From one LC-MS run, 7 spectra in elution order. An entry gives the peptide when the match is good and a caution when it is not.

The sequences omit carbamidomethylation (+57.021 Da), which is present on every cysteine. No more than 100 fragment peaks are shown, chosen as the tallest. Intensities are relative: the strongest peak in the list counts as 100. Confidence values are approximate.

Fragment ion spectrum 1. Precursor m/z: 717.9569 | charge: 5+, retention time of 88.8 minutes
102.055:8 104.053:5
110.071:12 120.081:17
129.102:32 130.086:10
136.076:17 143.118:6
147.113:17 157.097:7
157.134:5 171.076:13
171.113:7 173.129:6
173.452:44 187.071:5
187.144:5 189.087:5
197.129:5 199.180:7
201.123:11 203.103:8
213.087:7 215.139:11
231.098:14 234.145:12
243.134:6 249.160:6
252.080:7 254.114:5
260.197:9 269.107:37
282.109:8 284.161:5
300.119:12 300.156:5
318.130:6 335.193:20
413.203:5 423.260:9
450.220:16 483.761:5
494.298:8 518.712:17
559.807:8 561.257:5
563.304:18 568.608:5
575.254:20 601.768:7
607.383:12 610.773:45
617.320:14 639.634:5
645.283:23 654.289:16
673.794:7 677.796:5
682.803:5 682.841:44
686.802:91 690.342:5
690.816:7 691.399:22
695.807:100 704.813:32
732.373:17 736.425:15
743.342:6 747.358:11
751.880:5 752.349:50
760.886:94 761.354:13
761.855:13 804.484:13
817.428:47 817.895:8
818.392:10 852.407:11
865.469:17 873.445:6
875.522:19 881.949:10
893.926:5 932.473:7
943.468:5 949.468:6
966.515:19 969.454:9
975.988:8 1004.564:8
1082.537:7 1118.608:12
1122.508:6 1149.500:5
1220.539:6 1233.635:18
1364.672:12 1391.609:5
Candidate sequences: {"MHSLDEAHDIASTILSTEIGVMDNEALKLDTSK via the M+1 peak": "very high, 99%"}
Peaks accounted for: 102.055 imm(E), 104.053 imm(M), 110.071 imm(H), 129.102 y1-H2O+, 130.086 y1-NH3+, 143.118 internal-IG-CO, 147.113 y1+, 157.097 internal-GV, 171.076 internal-ST-H2O, 171.113 internal-IG, 173.129 internal-SL-CO, 187.144 internal-TI-CO, 189.087 internal-ST, 197.129 internal-TI-H2O, 201.123 internal-SL, 203.103 internal-TE-CO, 213.087 internal-TE-H2O, 215.139 internal-TI, 231.098 internal-TE, 234.145 y2+, 243.134 internal-EI, 269.107 b2+, 300.119 internal-STE-H2O, 300.156 internal-DIA, 318.130 internal-STE, 335.193 y3+, 450.220 y4+, 518.712 b9++, 559.807 y10++, 563.304 y5+, 575.254 b10++, 601.768 b11-H2O++, 610.773 b11++, 617.320 y11++, 645.283 b12-H2O++, 654.289 b12++, 682.841 y12++, 691.399 y6+, 695.807 b13-H2O++, 704.813 b13++, 732.373 y13++, 751.880 y14-H2O++, 752.349 b14-H2O++, 760.886 y14++, 761.354 b14++, 761.855 b14++ M+1, 804.484 y7+, 817.428 y15++, 817.895 b15++, 818.392 b15++ M+1, 852.407 b16-H2O++, 875.522 y8+, 881.949 y16++, 932.473 y17++, 975.988 y18++, 1004.564 y9+, 1118.608 y10+, 1149.500 b10+, 1220.539 b11+, 1233.635 y11+, 1364.672 y12+

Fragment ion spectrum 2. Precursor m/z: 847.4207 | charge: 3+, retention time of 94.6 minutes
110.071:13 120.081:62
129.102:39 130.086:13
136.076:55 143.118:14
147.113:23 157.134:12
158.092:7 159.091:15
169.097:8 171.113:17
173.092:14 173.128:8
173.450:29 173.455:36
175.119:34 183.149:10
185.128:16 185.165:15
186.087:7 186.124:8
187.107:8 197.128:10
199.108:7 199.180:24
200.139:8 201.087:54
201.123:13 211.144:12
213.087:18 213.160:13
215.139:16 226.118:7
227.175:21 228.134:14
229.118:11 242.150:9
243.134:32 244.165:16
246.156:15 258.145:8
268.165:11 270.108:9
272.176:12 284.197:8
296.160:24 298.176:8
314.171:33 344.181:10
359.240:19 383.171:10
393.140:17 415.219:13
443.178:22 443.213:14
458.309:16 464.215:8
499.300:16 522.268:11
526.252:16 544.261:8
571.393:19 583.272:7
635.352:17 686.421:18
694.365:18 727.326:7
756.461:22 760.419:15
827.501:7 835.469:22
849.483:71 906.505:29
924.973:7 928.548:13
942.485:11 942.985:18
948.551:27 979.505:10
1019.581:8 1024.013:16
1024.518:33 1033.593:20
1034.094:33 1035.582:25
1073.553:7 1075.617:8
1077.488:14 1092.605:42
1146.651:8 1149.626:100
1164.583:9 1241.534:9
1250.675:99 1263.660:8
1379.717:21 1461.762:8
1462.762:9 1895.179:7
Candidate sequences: {"TGSEALSQM[Oxidation]GVPTDEIASLLEAFR via the M+2 peak": "high, 90%"}
Peaks accounted for: 120.081 imm(F), 158.092 y1-NH3+, 175.119 y1+, 522.268 y4+, 635.352 y5+, 835.469 y7+, 906.505 y8+, 1019.581 y9+, 1073.553 y20-H2O++, 1077.488 b11+, 1263.660 y11+, 1461.762 y13+, 1462.762 y13+ M+1

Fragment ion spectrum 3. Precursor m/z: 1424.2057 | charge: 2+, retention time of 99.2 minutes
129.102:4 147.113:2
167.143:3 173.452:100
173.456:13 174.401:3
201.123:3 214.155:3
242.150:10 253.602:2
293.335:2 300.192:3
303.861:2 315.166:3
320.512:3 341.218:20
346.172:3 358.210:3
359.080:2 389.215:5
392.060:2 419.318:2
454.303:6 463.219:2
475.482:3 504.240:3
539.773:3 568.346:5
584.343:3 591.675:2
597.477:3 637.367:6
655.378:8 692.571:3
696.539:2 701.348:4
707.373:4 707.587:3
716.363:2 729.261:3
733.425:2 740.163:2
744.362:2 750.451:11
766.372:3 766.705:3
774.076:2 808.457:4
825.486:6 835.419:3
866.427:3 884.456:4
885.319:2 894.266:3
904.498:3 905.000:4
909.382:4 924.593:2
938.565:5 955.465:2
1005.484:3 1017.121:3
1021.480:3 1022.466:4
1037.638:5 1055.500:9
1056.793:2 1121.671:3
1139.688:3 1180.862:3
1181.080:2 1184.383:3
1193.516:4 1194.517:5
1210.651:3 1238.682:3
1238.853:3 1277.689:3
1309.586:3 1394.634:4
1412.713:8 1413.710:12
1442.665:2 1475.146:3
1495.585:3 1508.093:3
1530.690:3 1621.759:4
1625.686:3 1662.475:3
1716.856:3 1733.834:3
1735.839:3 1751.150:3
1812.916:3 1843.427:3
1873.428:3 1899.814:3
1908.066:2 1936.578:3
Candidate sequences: {"SLVDTNATVNVIVQSIGDISGEMN[Deamidated]GNAK": "moderate, 75%"}
Peaks accounted for: 129.102 y1-H2O+, 147.113 y1+, 201.123 b2+, 300.192 b3+, 315.166 y3-NH3+, 389.215 y4+, 504.240 y5+, 701.348 b7+, 1193.516 y12+, 1194.517 y12+ M+1, 1733.834 y17+

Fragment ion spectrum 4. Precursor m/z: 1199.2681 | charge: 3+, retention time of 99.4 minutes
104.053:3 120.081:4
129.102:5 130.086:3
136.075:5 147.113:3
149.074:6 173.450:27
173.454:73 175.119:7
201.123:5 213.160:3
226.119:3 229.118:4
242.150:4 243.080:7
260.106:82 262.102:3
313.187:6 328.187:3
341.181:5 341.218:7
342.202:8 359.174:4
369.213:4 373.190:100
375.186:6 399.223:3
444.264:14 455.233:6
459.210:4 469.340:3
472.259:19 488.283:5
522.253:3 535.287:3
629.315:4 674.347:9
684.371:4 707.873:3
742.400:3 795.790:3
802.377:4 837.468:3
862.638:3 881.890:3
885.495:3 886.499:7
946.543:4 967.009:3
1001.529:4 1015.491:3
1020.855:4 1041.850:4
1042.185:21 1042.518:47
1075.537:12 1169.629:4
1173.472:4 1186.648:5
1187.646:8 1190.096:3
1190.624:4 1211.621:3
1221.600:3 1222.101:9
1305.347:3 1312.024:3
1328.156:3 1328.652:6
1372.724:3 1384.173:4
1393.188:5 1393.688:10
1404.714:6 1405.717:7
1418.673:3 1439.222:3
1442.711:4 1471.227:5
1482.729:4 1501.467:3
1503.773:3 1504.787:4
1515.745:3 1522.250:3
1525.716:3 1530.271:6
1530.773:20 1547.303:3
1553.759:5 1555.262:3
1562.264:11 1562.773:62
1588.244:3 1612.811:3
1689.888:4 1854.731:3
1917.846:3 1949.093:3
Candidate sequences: {"MQLVPSGVQNVM[Oxidation]EAYLESVVSMGKDVIGEELAR via the M+1 peak": "high, 85%"}
Peaks accounted for: 104.053 imm(M), 136.075 imm(Y), 175.119 y1+, 243.080 b2-NH3+, 260.106 b2+, 328.187 internal-DVI, 341.181 internal-VPSG, 341.218 internal-QLV, 373.190 b3+, 399.223 internal-VIGE, 444.264 a4+, 455.233 b4-NH3+, 472.259 b4+, 488.283 y4+, 674.347 y6+, 886.499 y8+, 1001.529 y9+, 1186.648 y11+, 1187.646 y11+ M+1, 1221.600 y22++, 1222.101 y22++ M+1, 1328.156 y24++, 1328.652 y24++ M+1, 1404.714 y13+, 1405.717 y13+ M+1, 1503.773 y14+, 1504.787 y14+ M+1, 1530.271 y29-CH4SO++, 1530.773 y29-CH4SO++ M+1, 1553.759 y29-NH3++, 1562.264 y29++, 1562.773 y29++ M+1, 1689.888 y16+

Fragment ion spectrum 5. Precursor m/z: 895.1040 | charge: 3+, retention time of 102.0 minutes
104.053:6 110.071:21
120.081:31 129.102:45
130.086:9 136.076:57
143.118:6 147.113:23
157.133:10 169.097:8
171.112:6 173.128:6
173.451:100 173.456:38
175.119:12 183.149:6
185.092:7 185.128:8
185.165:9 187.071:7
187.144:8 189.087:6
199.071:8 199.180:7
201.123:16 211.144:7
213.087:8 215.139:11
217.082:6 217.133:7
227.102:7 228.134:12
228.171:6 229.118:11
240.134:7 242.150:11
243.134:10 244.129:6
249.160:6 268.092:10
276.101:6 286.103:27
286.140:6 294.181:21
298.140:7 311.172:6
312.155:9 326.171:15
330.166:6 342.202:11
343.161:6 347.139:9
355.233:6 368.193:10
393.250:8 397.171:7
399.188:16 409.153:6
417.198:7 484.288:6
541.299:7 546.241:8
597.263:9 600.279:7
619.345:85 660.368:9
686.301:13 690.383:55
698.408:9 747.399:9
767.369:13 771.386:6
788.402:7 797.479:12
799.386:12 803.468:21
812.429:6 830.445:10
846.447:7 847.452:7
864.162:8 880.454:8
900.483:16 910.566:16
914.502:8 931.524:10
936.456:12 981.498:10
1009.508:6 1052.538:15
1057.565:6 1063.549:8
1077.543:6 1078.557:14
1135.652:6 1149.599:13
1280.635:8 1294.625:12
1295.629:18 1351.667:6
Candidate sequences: {"DTSIEGTIGGGTLEAMAM[Oxidation]QLAPEVFK via the M+1 peak": "very high, 99%"}
Peaks accounted for: 104.053 imm(M), 120.081 imm(F), 129.102 y1-H2O+, 130.086 y1-NH3+, 147.113 y1+, 189.087 a2+, 199.071 b2-H2O+, 217.082 b2+, 228.134 internal-IGG, 286.103 b3-H2O+, 294.181 y2+, 298.140 internal-APE, 312.155 internal-SIE-H2O, 326.171 internal-PEV, 330.166 internal-SIE, 347.139 internal-AM[Oxidation]Q, 393.250 y3+, 399.188 b4-H2O+, 417.198 b4+, 546.241 b5+, 619.345 y5+, 686.301 b7-H2O+, 690.383 y6+, 788.402 y14-H2O++, 799.386 b8-H2O+, 803.468 y7+, 914.502 y8-NH3+, 931.524 y8+, 1078.557 y9+, 1149.599 y10+, 1280.635 y11+, 1351.667 y12+

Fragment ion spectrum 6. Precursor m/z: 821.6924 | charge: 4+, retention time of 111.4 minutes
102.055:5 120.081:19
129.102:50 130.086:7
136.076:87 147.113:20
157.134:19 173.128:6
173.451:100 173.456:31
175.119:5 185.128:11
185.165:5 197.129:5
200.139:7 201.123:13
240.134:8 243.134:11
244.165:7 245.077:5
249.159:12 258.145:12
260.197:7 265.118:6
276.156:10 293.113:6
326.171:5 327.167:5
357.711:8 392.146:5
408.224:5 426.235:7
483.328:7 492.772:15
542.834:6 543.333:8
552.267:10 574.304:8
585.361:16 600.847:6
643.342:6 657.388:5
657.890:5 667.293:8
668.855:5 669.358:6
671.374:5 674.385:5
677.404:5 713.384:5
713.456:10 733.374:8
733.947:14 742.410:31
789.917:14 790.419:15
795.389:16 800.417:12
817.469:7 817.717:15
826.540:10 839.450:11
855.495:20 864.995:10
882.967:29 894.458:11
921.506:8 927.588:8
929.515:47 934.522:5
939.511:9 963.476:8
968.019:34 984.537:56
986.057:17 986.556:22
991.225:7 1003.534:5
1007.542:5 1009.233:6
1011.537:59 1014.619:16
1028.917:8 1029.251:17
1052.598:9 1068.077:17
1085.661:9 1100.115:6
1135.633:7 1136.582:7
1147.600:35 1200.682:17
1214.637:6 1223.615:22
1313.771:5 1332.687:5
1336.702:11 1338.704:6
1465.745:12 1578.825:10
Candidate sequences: {"AISKQDVLEYISGLSVLELSELVKDFEEK via the M+2 peak": "very high, 99%"}
Peaks accounted for: 102.055 imm(E), 120.081 imm(F), 129.102 y1-H2O+, 130.086 y1-NH3+, 136.076 imm(Y), 147.113 y1+, 157.134 a2+, 173.128 internal-IS-CO, 185.128 b2+, 201.123 internal-IS, 243.134 internal-LE, 244.165 a3+, 258.145 y2-H2O+, 265.118 internal-EY-CO, 276.156 y2+, 293.113 internal-EY, 392.146 internal-DFE, 492.772 b9++, 552.267 y4+, 574.304 b10++, 643.342 b6+, 667.293 y5+, 668.855 y11++, 669.358 y11++ M+1, 733.374 y12++, 742.410 b7+, 789.917 y13++, 790.419 y13++ M+1, 795.389 y6+, 839.450 y14++, 855.495 b8+, 882.967 y15++, 894.458 y7+, 939.511 y16++, 968.019 y17++, 984.537 b9+, 1007.542 y8+, 1011.537 y18++, 1068.077 y19++, 1136.582 y9+, 1147.600 b10+, 1223.615 y10+, 1336.702 y11+, 1465.745 y12+, 1578.825 y13+

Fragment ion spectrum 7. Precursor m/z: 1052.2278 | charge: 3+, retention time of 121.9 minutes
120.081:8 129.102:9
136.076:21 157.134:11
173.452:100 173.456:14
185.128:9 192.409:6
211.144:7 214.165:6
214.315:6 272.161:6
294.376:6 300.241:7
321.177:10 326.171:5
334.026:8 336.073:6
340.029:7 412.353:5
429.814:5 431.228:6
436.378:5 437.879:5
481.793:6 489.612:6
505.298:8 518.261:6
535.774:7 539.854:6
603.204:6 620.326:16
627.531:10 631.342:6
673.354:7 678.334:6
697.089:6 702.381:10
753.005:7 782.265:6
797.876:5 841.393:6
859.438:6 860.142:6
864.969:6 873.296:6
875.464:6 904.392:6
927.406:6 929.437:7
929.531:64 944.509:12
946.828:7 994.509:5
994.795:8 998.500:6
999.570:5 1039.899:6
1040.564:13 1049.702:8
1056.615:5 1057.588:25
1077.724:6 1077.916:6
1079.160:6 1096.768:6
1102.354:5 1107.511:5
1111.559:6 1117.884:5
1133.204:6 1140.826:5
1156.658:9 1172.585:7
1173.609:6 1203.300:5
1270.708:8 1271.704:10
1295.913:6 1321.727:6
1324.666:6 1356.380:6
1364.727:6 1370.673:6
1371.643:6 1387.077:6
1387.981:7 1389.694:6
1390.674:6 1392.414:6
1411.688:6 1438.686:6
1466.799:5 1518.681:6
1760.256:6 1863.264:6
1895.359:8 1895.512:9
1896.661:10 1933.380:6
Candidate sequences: {"AISPVYAIELLGTMFGGYNVQPLVDALSSK via the M+1 peak": "high, 90%"}
Peaks accounted for: 120.081 imm(F), 129.102 y1-H2O+, 136.076 imm(Y), 157.134 a2+, 185.128 b2+, 272.161 b3+, 321.177 y3+, 431.228 internal-PVYA, 505.298 y5+, 620.326 y6+, 631.342 b6+, 673.354 internal-PVYAIE, 702.381 b7+, 929.531 y9+, 944.509 b9+, 1040.564 y10-NH3+, 1057.588 b10+, 1156.658 y11+, 1270.708 y12+, 1271.704 y12+ M+1

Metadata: Species in the dataset: Sulfurospirillum multivorans and Sulfurospirillum cavolei NBRC 109482. Recorded for this sample: material: cells; extract: crude extract, short SDS gel cleanup. The proteins were cleaved with trypsin. Fragmentation was carried out by HCD, with Orbitrap Fusion as the instrument.